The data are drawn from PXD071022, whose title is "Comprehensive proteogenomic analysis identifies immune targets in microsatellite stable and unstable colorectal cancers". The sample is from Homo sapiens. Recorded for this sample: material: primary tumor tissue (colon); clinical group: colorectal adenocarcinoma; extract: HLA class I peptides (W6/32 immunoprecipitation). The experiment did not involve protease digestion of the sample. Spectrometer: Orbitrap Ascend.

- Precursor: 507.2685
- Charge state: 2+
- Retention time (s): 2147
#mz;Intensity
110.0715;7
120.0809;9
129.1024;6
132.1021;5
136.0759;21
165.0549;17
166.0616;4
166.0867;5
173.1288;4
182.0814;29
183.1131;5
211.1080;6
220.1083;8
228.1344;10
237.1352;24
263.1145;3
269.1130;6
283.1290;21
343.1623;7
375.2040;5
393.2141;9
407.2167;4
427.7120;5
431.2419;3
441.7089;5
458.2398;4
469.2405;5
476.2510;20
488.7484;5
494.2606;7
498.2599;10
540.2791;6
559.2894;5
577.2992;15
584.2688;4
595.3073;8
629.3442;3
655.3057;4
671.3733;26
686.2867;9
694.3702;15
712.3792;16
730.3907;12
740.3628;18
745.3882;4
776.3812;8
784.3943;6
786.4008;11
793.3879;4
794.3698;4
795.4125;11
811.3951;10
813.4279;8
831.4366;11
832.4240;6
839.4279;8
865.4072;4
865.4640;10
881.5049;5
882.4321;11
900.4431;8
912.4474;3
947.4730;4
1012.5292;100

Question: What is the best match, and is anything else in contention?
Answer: LNDPNKEAL (99%)

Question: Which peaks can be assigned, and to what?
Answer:
* 132.1021 = y_1
* 211.1080 = b_2-NH3
* 228.1344 = b_2
* 343.1623 = b_3
* 498.2599 = p-H2O²⁺
* 671.3733 = y_6
* 786.4008 = y_7
* 793.3879 = b_7-H2O
* 794.3698 = b_7-NH3
* 811.3951 = b_7
* 865.4072 = b_8-NH3
* 882.4321 = b_8
* 900.4431 = y_8
Another precursor seems to contribute: VHPPPTTTY [z=2] - y_1 182.0814, b_2 237.1352, y_2 283.1290, b_4 431.2419, b_6 629.3442, b_7 730.3907, y_7 776.3812, b_8 831.4366